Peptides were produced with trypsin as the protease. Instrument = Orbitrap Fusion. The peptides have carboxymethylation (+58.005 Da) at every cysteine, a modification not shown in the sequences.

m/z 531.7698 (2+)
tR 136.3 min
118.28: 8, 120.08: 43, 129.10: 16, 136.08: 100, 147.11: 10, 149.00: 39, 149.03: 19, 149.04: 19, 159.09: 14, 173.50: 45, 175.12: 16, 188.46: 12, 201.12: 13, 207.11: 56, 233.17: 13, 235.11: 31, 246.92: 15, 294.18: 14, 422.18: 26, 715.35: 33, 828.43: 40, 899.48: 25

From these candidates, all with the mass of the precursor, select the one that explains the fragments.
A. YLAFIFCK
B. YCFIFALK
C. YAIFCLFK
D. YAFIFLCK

Answer: C

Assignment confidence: high
Fragment ions: 120.08: imm. F, 129.10: y1-H2O, 136.08: imm. Y, 147.11: y1, 207.11: a2, 235.11: b2, 294.18: y2, 422.18: internal IFC, 715.35: y5, 828.43: y6, 899.48: y7